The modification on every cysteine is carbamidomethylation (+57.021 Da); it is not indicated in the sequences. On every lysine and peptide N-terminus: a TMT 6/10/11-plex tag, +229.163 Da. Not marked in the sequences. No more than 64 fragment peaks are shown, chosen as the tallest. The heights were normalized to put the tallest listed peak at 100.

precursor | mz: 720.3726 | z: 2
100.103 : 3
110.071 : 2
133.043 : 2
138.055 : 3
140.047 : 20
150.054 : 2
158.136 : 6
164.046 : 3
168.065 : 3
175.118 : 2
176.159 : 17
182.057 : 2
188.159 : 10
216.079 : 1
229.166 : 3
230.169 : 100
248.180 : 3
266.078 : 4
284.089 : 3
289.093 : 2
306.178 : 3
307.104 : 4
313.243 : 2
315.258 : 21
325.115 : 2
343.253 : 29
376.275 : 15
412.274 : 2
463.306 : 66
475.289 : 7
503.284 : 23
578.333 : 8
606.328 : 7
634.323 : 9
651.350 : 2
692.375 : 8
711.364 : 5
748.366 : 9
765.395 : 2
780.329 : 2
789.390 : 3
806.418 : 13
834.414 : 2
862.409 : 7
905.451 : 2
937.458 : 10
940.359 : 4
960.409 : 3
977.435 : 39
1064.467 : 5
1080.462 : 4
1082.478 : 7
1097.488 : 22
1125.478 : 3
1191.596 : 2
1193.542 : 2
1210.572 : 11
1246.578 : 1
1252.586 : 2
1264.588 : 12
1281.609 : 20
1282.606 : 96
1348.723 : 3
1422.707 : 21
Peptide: LCMNNDSK
How sure: very high
Chemical formula: C53[13C]8H104N14[15N]2O19S2
Monoisotopic mass: 1438.7314 Da
Precursor mass error: -0.5 ppm
Protein: Protein Aeq5-like1 (v1g237880, A7RFL3)
Position in protein: 39-46
Protein's organism: Nematostella vectensis
Observed mass: 1438.731 Da
Residues whose order the peaks leave open: none
What each peak is: 133.043 is imm C(cam); 230.169 is cleaved tag; 315.258 is a1+; 343.253 is b1+; 376.275 is y1+; 463.306 is y2+; 475.289 is a2+; 503.284 is b2+; 578.333 is y3+; 606.328 is a3+; 634.323 is b3+; 692.375 is y4+; 711.364 is precursor-H2O++; 748.366 is b4+; 789.390 is y5-NH3+; 806.418 is y5+; 834.414 is a5+; 862.409 is b5+; 937.458 is y6+; 960.409 is b6-NH3+; 977.435 is b6+; 1064.467 is b7+; 1080.462 is y7-NH3+; 1097.488 is y7+

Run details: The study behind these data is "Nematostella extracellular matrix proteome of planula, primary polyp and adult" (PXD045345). The sample was sourced from Nematostella vectensis. Conditions of this sample: material: decellularized mesoglea (extracellular matrix). The digestion used trypsin. The data come from Q Exactive.